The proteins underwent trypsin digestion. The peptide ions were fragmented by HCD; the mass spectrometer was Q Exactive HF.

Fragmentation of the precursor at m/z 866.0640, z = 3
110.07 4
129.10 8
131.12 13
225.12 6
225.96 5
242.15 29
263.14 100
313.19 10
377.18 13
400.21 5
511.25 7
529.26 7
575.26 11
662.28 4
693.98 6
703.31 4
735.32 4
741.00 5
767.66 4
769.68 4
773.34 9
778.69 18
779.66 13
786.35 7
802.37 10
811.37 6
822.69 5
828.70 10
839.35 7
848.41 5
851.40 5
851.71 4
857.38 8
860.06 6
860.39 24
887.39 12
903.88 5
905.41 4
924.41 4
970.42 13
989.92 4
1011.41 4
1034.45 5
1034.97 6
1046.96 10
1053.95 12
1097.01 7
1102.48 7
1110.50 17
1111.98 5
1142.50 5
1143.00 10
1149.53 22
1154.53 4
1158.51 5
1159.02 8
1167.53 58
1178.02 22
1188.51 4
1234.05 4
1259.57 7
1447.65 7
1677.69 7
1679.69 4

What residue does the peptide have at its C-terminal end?
Phenylalanine, i.e. F.

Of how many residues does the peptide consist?
Length: 23 residues.

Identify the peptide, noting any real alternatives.
IQASEKPESSSDSTPQHC[+57.0215]HLNPF (99%)

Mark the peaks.
110.07 -> imm. H, 225.12 -> b2-NH3, 242.15 -> b2, 263.14 -> y2, 313.19 -> b3, 377.18 -> y3, 400.21 -> b4, 511.25 -> b5-H2O, 529.26 -> b5, 575.26 -> y9++, 857.38 -> y15++, 860.06 -> p-H2O+++, 860.39 -> p-NH3+++, 905.41 -> b17++, 924.41 -> y7, 970.42 -> y17++, 1034.45 -> y18++, 1053.95 -> b19++, 1110.50 -> b20++, 1142.50 -> y20++, 1143.00 -> y20++ isotope, 1149.53 -> y9, 1158.51 -> b21-H2O++, 1159.02 -> b21-NH3++, 1167.53 -> b21++, 1178.02 -> y21++, 1259.57 -> b12, 1447.65 -> b14

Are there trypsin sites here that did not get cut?
Zero.

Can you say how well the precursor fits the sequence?
That is an error of +1.6 ppm, since the calculated m/z is 866.0626.